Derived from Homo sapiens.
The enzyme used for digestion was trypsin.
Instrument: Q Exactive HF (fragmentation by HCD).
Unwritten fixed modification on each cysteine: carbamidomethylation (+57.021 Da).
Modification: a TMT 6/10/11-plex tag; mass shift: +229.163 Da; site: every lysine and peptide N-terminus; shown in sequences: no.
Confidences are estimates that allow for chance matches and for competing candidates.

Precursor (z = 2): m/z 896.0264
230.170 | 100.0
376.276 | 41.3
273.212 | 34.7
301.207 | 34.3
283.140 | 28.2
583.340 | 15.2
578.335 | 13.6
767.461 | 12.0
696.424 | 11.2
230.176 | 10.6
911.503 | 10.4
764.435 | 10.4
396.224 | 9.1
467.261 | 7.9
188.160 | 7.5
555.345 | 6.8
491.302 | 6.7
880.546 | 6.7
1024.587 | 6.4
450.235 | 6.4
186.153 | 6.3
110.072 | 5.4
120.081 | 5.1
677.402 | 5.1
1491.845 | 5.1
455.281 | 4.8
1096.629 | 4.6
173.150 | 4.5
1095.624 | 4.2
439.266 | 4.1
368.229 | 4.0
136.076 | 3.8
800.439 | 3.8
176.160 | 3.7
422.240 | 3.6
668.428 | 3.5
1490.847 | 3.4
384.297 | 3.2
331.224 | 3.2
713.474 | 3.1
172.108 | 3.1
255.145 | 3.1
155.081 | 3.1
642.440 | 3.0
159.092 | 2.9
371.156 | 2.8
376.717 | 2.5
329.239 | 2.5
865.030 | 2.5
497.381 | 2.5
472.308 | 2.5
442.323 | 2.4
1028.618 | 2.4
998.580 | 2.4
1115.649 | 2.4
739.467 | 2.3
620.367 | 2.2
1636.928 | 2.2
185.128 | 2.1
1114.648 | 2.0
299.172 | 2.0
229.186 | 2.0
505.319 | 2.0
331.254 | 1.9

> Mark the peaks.
- imm(F), 120.081
- int(PG), 155.081
- int(LA), 185.128
- cleaved tag, 230.170
- a1, 273.212
- int(PGQ), 283.140
- int(GQL), 299.172
- b1, 301.207
- y1, 376.276
- int(PGQL), 396.224
- b3, 455.281
- int(PGQLA), 467.261
- y2, 491.302
- a4, 555.345
- y3, 578.335
- b4, 583.340
- a5, 668.428
- y4, 677.402
- b5, 696.424
- a6, 739.467
- y5, 764.435
- b6, 767.461
- b7, 880.546
- y6, 911.503
- y7, 1024.587
- y8, 1095.624
- b9-H2O, 1096.629
- b9, 1114.648
- b9 iso1, 1115.649
- y12, 1490.847
- y12 iso1, 1491.845

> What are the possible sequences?
APGQLALFSVSDK 99%

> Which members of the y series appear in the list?
y1, y2, y3, y4, y5, y6, y7, y8 and y12.